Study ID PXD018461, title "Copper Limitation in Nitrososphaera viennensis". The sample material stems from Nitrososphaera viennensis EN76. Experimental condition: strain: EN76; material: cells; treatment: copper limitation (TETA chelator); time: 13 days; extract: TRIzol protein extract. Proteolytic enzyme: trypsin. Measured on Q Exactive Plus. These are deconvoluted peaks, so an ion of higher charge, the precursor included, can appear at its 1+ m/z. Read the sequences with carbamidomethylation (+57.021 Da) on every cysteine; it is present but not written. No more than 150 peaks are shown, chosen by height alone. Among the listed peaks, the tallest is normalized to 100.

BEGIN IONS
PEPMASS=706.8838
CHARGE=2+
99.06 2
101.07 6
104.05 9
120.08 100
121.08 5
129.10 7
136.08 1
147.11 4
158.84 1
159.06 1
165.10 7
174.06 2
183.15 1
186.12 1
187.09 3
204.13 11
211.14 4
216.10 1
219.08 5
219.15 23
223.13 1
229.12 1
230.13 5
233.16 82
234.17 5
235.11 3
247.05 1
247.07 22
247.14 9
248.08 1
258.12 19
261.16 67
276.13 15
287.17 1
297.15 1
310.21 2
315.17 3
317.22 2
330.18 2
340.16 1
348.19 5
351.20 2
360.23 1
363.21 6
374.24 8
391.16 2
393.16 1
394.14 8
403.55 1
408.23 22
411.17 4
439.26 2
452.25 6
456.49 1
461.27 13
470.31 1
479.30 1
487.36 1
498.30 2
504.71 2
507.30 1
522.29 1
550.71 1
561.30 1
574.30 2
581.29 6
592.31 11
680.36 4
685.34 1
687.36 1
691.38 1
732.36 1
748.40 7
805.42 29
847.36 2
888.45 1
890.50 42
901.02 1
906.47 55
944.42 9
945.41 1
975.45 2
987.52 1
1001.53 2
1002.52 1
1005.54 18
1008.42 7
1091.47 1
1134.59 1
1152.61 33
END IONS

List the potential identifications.
FIFVTGGVMSGLGK [very strong]

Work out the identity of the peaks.
104.05 imm. M; 120.08 imm. F; 121.08 imm. F iso1; 129.10 y1-H2O; 147.11 y1; 186.12 y2-H2O; 204.13 y2; 216.10 internal TGG; 219.08 internal MS; 219.15 internal FV-CO; 233.16 a2; 234.17 a2 iso1; 247.14 internal FV; 261.16 b2; 315.17 internal VTGG; 317.22 y3; 330.18 internal FVT-H2O; 348.19 internal FVT; 360.23 internal IFV; 374.24 y4; 408.23 b3; 461.27 y5; 479.30 a4; 507.30 b4; 574.30 y6-H2O; 592.31 y6; 691.38 y7; 748.40 y8; 805.42 y9; 888.45 y10-H2O; 906.47 y10; 1005.54 y11; 1134.59 y12-H2O; 1152.61 y12

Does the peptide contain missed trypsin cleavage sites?
No missed sites.

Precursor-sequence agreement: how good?
The calculated m/z is 706.8840, so the error is -0.2 ppm.

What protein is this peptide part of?
CTP synthase (pyrG, A0A060HNG8), residues 13 to 26.

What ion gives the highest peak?
m/z 120.08 represents imm. F, namely the immonium ion of phenylalanine.